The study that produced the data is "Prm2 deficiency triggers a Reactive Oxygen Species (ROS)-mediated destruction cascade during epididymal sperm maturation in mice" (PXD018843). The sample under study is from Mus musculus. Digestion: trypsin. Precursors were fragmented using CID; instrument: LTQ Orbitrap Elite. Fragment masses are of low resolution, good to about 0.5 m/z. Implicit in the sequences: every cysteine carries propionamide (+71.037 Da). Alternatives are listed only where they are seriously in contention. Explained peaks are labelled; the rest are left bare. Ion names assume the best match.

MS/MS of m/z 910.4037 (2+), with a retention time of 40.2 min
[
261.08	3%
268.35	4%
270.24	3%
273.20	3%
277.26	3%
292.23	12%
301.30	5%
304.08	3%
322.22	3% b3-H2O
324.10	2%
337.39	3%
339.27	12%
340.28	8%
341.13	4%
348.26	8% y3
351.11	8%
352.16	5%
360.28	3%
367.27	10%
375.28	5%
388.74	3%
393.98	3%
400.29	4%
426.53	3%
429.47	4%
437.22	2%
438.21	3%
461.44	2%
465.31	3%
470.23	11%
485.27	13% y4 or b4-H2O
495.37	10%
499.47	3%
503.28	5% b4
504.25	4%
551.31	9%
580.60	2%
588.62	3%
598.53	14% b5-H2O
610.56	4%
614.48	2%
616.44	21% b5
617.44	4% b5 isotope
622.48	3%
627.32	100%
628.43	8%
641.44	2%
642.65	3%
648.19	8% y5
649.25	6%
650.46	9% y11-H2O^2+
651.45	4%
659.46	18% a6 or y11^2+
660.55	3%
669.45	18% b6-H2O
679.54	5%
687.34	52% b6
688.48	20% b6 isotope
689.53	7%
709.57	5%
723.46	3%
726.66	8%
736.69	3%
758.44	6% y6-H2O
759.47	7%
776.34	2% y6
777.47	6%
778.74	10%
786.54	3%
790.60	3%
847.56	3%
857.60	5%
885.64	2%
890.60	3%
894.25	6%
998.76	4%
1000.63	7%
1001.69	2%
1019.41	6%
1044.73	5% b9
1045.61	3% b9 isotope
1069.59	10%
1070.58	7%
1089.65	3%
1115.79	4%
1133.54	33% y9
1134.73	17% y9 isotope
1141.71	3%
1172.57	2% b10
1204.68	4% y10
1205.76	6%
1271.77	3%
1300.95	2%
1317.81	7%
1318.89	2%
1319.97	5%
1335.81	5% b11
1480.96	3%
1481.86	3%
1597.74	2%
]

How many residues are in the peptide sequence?
15 residues long.

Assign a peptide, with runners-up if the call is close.
HSDYLAPM[Oxidation]IQYHVDD
Conf.: confident

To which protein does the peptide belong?
Ciliary microtubule associated protein 1B (Cimap1b, A0A5F8MPV5), residues 240 to 254.